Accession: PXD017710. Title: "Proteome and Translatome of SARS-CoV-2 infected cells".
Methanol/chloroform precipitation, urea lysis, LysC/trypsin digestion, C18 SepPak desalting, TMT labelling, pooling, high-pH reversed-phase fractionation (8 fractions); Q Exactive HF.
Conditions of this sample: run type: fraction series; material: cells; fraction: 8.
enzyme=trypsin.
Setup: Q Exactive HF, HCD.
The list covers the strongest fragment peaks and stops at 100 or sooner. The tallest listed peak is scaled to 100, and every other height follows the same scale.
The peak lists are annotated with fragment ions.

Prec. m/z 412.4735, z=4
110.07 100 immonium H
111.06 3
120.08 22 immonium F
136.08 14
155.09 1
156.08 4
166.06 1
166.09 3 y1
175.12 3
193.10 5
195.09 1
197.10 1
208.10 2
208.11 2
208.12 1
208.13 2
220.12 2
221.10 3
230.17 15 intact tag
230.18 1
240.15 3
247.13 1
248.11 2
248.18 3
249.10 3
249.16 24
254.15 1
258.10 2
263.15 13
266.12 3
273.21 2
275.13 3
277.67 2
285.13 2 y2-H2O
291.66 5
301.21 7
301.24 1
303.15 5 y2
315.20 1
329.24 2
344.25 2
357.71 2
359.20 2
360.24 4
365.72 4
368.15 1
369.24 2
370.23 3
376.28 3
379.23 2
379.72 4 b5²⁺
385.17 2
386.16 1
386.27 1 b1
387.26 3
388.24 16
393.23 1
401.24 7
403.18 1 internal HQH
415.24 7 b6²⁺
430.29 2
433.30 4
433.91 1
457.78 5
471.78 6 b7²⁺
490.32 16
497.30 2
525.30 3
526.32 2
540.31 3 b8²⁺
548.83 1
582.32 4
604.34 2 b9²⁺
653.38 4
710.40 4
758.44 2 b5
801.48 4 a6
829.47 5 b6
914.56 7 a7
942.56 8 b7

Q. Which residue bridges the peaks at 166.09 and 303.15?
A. They sit 137.06 apart, and that matches histidine (H) (residue mass 137.06).

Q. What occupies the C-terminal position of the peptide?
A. F, that is, phenylalanine.

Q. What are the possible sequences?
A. [+229.1629]-RPSSTALHQHHF
Confidence in the match: 99%

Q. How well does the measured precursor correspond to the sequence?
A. The error is +0.5 ppm relative to the theoretical m/z of 412.4733.

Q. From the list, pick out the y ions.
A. y1 and y2.